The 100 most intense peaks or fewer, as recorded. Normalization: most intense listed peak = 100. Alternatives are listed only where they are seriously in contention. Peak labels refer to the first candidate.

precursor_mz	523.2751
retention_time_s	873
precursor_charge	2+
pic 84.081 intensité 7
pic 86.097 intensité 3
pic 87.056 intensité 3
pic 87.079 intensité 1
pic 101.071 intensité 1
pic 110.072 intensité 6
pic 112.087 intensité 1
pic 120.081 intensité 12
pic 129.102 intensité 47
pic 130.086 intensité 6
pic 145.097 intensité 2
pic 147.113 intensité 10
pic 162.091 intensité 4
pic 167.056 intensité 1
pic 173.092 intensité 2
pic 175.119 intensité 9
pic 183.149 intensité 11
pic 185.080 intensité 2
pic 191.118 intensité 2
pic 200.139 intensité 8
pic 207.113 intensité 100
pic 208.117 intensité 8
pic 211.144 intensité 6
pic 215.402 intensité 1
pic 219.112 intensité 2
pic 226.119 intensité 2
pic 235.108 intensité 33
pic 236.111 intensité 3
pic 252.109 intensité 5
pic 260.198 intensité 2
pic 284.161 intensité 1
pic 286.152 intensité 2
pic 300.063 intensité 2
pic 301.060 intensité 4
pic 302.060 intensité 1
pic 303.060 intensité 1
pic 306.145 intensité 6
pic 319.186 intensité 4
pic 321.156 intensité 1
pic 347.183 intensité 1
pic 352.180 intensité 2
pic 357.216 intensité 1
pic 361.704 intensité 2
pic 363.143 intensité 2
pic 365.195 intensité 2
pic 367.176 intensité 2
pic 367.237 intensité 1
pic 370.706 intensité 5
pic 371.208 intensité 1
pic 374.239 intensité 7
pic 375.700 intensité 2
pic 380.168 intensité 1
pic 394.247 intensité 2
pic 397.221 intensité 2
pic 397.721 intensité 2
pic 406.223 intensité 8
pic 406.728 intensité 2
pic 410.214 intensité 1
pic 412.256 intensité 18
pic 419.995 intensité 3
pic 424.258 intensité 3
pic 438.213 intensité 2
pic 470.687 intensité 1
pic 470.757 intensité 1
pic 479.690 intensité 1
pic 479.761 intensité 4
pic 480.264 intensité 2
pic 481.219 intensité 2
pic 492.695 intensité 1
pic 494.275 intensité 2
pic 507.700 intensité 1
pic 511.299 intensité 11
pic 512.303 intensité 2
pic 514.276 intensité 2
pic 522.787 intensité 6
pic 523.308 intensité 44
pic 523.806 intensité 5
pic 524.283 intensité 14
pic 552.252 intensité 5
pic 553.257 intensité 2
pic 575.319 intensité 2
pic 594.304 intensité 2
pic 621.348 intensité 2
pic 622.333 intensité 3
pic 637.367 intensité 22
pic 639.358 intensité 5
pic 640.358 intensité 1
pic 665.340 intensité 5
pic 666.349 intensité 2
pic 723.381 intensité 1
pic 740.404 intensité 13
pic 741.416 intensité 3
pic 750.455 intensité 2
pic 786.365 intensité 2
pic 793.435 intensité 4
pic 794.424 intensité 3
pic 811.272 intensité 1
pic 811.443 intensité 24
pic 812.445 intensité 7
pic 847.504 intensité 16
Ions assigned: [(84.081, "immonium K-NH3"), (86.097, "immonium L/I"), (87.056, "immonium N"), (101.071, "immonium Q"), (110.072, "immonium H"), (120.081, "immonium F"), (129.102, "y1-H2O"), (130.086, "y1-NH3"), (145.097, "AT-CO internal"), (147.113, "y1"), (173.092, "AT internal"), (191.118, "FA-CO internal"), (207.113, "a2"), (208.117, "a2 M+1"), (219.112, "FA internal"), (235.108, "b2"), (236.111, "b2 M+1"), (252.109, "HN internal"), (260.198, "y2"), (306.145, "b3"), (357.216, "y3-NH3"), (361.704, "y6-H2O++"), (365.195, "HNL internal"), (370.706, "y6++"), (371.208, "y6++ M+1"), (374.239, "y3"), (380.168, "QHN internal"), (397.221, "y7-H2O++"), (397.721, "y7-H2O++ M+1"), (406.223, "y7++"), (406.728, "y7++ M+1"), (470.757, "y8-H2O++"), (479.761, "y8++"), (480.264, "y8++ M+1"), (481.219, "TQHN internal"), (494.275, "y4-NH3"), (511.299, "y4"), (512.303, "y4 M+1"), (622.333, "y5-NH3"), (639.358, "y5"), (640.358, "y5 M+1"), (723.381, "y6-NH3"), (740.404, "y6"), (793.435, "y7-H2O"), (811.443, "y7"), (812.445, "y7 M+1")]
Possible peptides:
#1 SFATQHNLK (confidence 0.99)
Mods: none; Calculated monoisotopic mass: 1044.5352 Da; Share of listed intensity explained: 61%; Bonds covered: 8 of 8; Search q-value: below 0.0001; From protein: Amino acid ABC transporter amino acid-binding protein (FRAAL6729, Q0RB36); Residues: 156-164; Measured neutral mass: 1044.536 Da
Likely interfering peptide: AKPLPQPPAK/2 at m/z 523.82, with b2 200.139, y4 412.256, y6 637.367, y7 750.455, y8 847.504

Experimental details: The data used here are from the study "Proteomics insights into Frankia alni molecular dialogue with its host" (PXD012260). organism=Frankia alni ACN14a. Experimental condition: strain: ACN14a. Enzyme: trypsin. These spectra were measured on Q Exactive.